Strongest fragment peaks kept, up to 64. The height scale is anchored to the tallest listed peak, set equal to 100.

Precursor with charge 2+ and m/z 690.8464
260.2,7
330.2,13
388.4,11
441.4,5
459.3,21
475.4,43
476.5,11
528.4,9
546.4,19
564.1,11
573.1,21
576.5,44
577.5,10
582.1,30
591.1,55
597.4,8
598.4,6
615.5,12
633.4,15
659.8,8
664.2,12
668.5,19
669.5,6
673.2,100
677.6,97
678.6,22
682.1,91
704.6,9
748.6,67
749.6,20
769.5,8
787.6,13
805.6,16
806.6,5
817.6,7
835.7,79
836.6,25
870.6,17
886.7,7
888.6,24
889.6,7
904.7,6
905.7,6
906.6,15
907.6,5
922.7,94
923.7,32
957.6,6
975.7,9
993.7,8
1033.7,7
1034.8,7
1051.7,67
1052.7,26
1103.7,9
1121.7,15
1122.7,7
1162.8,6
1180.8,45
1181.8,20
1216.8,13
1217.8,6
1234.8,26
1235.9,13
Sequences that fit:
#1 SLEESSATTSQLK (confidence 99%)
Mods: none; Calculated mass: 1379.6780 Da; Error: +0.2 ppm; Intensity explained: 80%; Cleavages seen: 11 of 12; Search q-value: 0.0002; Species: Selaginella moellendorffii; Observed mass: 1379.678 Da; Residues the ladder does not order: S1-L2
Fragment assignments:
- b3, 330.2
- y3, 388.4
- b4-H2O, 441.4
- b4, 459.3
- y4, 475.4
- y4 isotope, 476.5
- b5-H2O, 528.4
- b5, 546.4
- y5, 576.5
- y5 isotope, 577.5
- y11 2+, 591.1
- b6-H2O, 615.5
- b6, 633.4
- y6, 677.6
- y6 isotope, 678.6
- precursor-H2O 2+, 682.1
- b7, 704.6
- y7, 748.6
- y7 isotope, 749.6
- b8-H2O, 787.6
- b8, 805.6
- b8 isotope, 806.6
- y8-H2O, 817.6
- y8, 835.7
- y8 isotope, 836.6
- b9-H2O, 888.6
- y9-H2O, 904.7
- b9, 906.6
- b9 isotope, 907.6
- y9, 922.7
- y9 isotope, 923.7
- b10-H2O, 975.7
- b10, 993.7
- y10-H2O, 1033.7
- y10-NH3, 1034.8
- y10, 1051.7
- y10 isotope, 1052.7
- b11-H2O, 1103.7
- b11, 1121.7
- b11 isotope, 1122.7
- y11-H2O, 1162.8
- y11, 1180.8
- y11 isotope, 1181.8
- b12-H2O, 1216.8
- b12, 1234.8
- b12 isotope, 1235.9

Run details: The analysed material came from Selaginella moellendorffii. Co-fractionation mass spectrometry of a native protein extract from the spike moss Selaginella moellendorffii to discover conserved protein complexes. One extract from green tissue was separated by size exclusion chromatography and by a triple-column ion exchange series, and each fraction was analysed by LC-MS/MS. Experimental condition: run type: fraction series; material: green tissue; extract: native protein extract, size exclusion chromatography; fraction: SEC fraction 05. The enzyme used for digestion was trypsin. Measurements were performed with Orbitrap Fusion Lumos as the instrument. Fragment tolerance: 0.5 m/z.